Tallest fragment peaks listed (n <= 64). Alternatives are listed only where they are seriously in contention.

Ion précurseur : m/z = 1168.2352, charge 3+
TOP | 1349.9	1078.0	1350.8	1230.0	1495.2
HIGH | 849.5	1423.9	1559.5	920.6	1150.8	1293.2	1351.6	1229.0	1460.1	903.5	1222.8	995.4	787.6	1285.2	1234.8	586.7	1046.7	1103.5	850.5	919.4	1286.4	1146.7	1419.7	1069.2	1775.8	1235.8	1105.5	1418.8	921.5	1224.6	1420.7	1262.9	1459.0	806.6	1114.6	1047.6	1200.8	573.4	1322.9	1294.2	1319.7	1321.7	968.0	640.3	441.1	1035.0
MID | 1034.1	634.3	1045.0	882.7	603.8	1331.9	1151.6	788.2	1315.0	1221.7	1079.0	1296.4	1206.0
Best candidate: AGGAMGAAAFLQGFVSPQADWAHLDIAGPAFNESK, high, 90%
PTMs: none | Molecular formula: C158H232N42O47S | Precursor mass error: +1.8 ppm | Backbone bonds with an ion: 8 of 34 | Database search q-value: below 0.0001 | Order not fixed by the main ion series: A1-A8, A9-L11, F14-V15, P17-I26, G28-K35
Interpreted peaks: 787.6 is b10-H2O | 849.5 is y8 | 850.5 is y8 iso1 | 903.5 is y9-NH3 | 920.6 is y9 | 1034.1 is y19^2+ | 1046.7 is b12 | 1047.6 is b12 iso1 | 1078.0 is y20^2+ | 1103.5 is b13 | 1200.8 is y22^2+ | 1229.0 is y23^2+ | 1293.2 is y24^2+ | 1349.9 is y25^2+ or b15 | 1418.8 is b16-H2O | 1419.7 is b16-NH3 | 1420.7 is b16-NH3 iso1 | 1459.0 is y27^2+

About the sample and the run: Source species: Cutibacterium granulosum DSM 20700. Enzyme: trypsin. MS2 spectra: CID, acquired on Orbitrap Fusion Lumos. Fragments were measured at unit resolution, so match them within 0.5 m/z.